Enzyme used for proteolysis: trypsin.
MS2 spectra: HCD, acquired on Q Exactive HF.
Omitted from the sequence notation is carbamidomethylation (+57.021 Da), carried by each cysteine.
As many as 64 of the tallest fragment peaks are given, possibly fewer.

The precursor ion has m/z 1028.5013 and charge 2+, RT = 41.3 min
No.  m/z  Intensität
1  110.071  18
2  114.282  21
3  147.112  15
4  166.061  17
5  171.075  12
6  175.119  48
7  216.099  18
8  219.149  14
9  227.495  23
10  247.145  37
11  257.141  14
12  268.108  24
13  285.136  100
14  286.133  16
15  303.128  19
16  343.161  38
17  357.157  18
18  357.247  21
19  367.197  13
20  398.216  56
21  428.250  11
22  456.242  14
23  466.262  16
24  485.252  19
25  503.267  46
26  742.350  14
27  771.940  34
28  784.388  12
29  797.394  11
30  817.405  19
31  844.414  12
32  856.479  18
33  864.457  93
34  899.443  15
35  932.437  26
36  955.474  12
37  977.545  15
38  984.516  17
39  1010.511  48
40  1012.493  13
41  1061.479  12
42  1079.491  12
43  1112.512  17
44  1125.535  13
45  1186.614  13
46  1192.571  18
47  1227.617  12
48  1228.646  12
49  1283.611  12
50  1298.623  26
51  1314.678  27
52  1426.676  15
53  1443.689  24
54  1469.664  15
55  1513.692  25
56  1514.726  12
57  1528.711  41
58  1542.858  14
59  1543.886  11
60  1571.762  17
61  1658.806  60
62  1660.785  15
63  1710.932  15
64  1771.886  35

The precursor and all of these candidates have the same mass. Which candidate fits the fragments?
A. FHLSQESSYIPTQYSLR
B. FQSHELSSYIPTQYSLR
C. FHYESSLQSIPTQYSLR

The answer is A, FHLSQESSYIPTQYSLR. How many b and y ions match? 15 for A, 8 for B and 7 for C.

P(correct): 90%
Assignments: 110.071 imm(H); 175.119 y(1); 216.099 internal-SQ; 257.141 a(2); 285.136 b(2); 398.216 b(3); 485.252 b(4); 742.350 b(6); 864.457 y(7); 932.437 b(16)-H2O++; 977.545 y(8); 1061.479 b(9)-H2O; 1079.491 b(9); 1192.571 b(10); 1227.617 y(10); 1314.678 y(11); 1426.676 y(12)-NH3; 1443.689 y(12); 1571.762 y(13); 1658.806 y(14); 1771.886 y(15)